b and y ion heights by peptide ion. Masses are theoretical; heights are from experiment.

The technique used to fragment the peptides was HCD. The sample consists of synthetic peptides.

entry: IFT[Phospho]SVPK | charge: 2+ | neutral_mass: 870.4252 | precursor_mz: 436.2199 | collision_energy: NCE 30
m/z	RelativeIntensity [%]	label
147.113	13	y1
244.166	100	y2
261.160	12	b2
343.234	4	y3
379.678	7	y6++
430.266	11	y4
442.174	3	b3
611.280	7	y5
758.348	19	y6

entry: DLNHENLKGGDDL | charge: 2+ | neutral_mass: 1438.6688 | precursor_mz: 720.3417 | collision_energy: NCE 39
m/z	RelativeIntensity [%]	label
132.102	40	y1
229.118	84	b2
247.129	74	y2
343.161	10	b3
480.220	74	b4
511.257	20	b9++
539.767	9	b10++
549.265	25	y10++
597.281	18	b11++
604.294	100	y6
606.286	7	y11++
609.263	97	b5
654.794	6	b12++
717.378	20	y7
723.306	94	b6
831.421	24	y8
836.390	65	b7
960.463	15	y9
964.485	9	b8
1097.522	7	y10

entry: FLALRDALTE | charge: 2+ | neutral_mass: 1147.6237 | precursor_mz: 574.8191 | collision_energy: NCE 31
m/z	RelativeIntensity [%]	label
148.060	79	y1
249.108	73	y2
261.160	38	b2
332.197	10	b3
362.192	2	y3
394.227	5	b7++
501.293	5	b9++
601.382	4	b5
704.357	10	y6
716.409	4	b6
787.446	25	b7
817.441	16	y7
888.479	100	y8
900.530	70	b8
1001.563	26	y9

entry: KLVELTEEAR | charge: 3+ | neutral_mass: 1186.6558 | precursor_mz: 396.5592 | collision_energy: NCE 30
m/z	RelativeIntensity [%]	label
175.119	34	y1
235.652	2	b4++
242.186	4	b2
246.156	50	y2
303.148	7	y5++
341.255	13	b3
342.718	2	b6++
375.199	71	y3
470.297	44	b4
504.241	100	y4
583.381	36	b5
605.289	45	y5
684.429	4	b6
718.373	3	y6
813.472	2	b7

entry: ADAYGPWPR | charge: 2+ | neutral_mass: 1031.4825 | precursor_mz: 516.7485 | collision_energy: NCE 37
m/z	RelativeIntensity [%]	label
175.119	7	y1
187.071	41	b2
258.108	20	b3
272.172	28	y2
278.156	12	y4++
306.666	2	y5++
458.251	8	y3
555.304	39	y4
612.325	100	y5
775.389	37	y6
846.426	22	y7
961.453	5	y8

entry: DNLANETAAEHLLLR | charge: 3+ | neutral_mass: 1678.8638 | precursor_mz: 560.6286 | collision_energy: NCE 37
m/z	RelativeIntensity [%]	label
175.119	23	y1
230.077	100	b2
288.203	12	y2
326.219	13	y5++
343.161	15	b3
390.740	5	y6++
401.287	21	y3
426.259	11	y7++
461.777	13	y8++
512.301	15	y9++
514.371	23	y4
576.822	4	y10++
633.844	8	y11++
640.299	1	b12++
651.430	46	y5
669.362	6	y12++
780.473	30	y6
851.510	52	y7
922.547	53	y8
1023.595	38	y9
1152.637	9	y10

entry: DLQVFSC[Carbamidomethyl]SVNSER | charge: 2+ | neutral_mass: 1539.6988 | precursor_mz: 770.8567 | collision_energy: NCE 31
m/z	RelativeIntensity [%]	label
175.119	24	y1
229.118	25	b2
357.177	51	b3
391.194	5	y3
456.245	13	b4
505.237	9	y4
603.314	4	b5
604.305	5	y5
691.337	15	y6
851.368	20	y7
938.400	55	y8
1085.468	100	y9
1184.536	39	y10
1312.595	7	y11

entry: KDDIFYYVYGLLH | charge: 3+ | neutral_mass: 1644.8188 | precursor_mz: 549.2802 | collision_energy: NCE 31
m/z	RelativeIntensity [%]	label
156.077	97	y1
244.129	7	b2
269.161	38	y2
301.668	16	y5++
359.156	9	b3
382.245	9	y3
439.266	56	y4
472.240	12	b4
602.330	100	y5
619.309	42	b5
701.398	29	y6
782.372	86	b6
864.461	10	y7
945.435	58	b7
1044.504	15	b8